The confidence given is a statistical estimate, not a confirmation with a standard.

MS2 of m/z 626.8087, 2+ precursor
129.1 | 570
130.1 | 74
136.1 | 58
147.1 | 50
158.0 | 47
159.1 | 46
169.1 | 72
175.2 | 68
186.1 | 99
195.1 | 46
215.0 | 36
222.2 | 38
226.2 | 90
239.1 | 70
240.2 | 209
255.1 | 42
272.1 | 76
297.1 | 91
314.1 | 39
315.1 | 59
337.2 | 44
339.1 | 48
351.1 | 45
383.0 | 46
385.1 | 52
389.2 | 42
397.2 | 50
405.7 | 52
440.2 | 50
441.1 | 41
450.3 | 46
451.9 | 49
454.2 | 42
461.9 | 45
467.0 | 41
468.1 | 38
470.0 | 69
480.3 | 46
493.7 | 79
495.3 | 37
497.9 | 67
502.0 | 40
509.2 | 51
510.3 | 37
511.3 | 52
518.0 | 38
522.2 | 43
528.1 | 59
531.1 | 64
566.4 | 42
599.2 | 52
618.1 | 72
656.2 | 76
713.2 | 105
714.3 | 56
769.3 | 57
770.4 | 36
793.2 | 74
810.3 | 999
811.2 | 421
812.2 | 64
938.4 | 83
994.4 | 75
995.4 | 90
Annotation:
- 169.1: b2-NH3
- 175.2: y1
- 186.1: b2
- 255.1: y2-NH3
- 272.1: y2
- 297.1: b3-H2O
- 315.1: b3
- 511.3: y4-NH3
- 810.3: y6
- 811.2: y6 13C
- 938.4: y7
Possible peptides:
1. KGEKS(ph)DQKPR, high, 99%
Modifications: phosphorylation on S5; Molecular formula: C48H86N17O20P; Cleavages seen: 5 of 9; Residues the ladder does not order: K1-G2, S5-K8

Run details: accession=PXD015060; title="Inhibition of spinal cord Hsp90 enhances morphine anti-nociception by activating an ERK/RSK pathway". The sample was taken from Mus musculus. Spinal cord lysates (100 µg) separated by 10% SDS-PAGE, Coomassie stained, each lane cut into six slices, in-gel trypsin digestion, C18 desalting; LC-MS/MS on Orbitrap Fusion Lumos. The sample: material: spinal cord lysate; extract: SDS-PAGE gel slice, in-gel trypsin digest. Instrument: Orbitrap Fusion Lumos. Fragment tolerance: 0.5 m/z.